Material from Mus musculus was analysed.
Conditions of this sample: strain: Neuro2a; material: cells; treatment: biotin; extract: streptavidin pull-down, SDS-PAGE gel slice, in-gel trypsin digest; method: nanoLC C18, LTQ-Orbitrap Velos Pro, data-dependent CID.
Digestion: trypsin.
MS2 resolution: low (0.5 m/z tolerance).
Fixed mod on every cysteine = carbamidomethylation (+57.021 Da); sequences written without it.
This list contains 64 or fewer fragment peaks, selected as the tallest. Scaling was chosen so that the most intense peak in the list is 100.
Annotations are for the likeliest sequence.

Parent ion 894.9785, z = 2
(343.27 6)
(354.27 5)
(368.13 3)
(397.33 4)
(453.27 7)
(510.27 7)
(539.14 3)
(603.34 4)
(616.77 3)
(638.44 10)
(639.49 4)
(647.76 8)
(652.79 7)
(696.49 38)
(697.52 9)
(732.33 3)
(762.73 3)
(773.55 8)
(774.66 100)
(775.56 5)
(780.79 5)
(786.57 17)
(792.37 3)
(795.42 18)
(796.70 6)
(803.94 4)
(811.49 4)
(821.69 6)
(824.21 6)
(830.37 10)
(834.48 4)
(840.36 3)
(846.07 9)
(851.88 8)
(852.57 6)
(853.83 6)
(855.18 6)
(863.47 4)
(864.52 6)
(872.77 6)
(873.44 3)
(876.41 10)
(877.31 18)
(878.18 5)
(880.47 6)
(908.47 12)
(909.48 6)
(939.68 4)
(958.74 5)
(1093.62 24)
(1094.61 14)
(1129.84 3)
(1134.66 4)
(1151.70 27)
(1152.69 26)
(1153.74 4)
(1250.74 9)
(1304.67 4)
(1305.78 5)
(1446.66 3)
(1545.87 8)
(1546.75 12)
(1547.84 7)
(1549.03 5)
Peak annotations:
mz,ion
774.66,y14²⁺
696.49,y6
1151.70,y10
1093.62,b10
1094.61,b10 isotope
638.44,b6
1250.74,y11
697.52,y6 isotope
773.55,b14²⁺
1545.87,b14
453.27,y4-H2O
343.27,y3
939.68,y8
1134.66,y10-NH3
811.49,y7
639.49,b6 isotope
1446.66,b13
What it could be:
1. IQPAEVPDKDPQQVPK (high)
Modified residues: none | Formula: C79H129N21O26 | Mass error: +0.4 ppm | Intensity explained: 47% | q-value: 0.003 | Taxon: Mus musculus